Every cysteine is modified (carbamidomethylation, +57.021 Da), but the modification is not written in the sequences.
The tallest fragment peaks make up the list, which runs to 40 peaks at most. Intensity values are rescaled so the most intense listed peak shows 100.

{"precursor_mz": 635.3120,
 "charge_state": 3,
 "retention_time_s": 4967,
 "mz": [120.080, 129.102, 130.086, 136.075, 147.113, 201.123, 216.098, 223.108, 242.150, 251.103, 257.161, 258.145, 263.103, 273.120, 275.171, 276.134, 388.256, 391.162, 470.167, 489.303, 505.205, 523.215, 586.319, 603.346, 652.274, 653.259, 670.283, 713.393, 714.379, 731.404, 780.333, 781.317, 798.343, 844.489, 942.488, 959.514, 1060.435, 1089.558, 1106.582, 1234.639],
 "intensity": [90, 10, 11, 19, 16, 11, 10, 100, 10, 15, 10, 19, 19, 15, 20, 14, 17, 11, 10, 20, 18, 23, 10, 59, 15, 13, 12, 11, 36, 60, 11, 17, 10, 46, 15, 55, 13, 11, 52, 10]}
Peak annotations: y1+ 147.11, y2+ 275.17, y3+ 388.26, y4+ 489.30, y5+ 603.35, y6+ 731.40, y7+ 844.49, y8+ 959.51, y9+ 1106.58, y10+ 1234.64, b2+ 251.10, b5+ 523.22, b6+ 670.28, b7+ 798.34, b9+ 1060.44, y1-H2O+ 129.10, y1-NH3+ 130.09, y2-H2O+ 257.16, y2-NH3+ 258.15, y5-NH3+ 586.32, y6-H2O+ 713.39, y6-NH3+ 714.38, y8-NH3+ 942.49, y9-NH3+ 1089.56, b5-H2O+ 505.21, b6-H2O+ 652.27, b6-NH3+ 653.26, b7-H2O+ 780.33, b7-NH3+ 781.32, a2+ 223.11, internal-NT 216.10, internal-LQ 242.15, internal-FD 263.10, internal-GNT 273.12, internal-FQ 276.13, internal-QFD 391.16, imm F 120.08, imm Y 136.08
Ranked matches: {"SYGNTFQFDLQNTLQK": 0.99}
Elemental formula: C85H126N22O28 | Calculated mass: 1902.9112 Da | Share of listed intensity explained: 98% | Backbone bonds with an ion: 12 of 15 | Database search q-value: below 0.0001 | Source protein: Protein RETICULATA-RELATED 1, chloroplastic (KIW84_056920, A0A9D5ALS9) | Taxon: Pisum sativum | Precursor neutral mass: 1902.914 Da

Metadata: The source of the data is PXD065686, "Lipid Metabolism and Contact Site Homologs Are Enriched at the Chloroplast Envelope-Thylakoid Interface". Source organism: Lathyrus oleraceus. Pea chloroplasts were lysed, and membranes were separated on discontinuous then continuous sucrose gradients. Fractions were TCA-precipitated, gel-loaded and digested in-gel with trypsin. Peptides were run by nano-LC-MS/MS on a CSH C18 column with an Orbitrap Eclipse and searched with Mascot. Sample details: material: chloroplast membrane fraction; extract: sucrose gradient membrane fraction, in-gel tryptic digest. Digestion of the proteins employed trypsin. Spectrometer: Orbitrap Eclipse.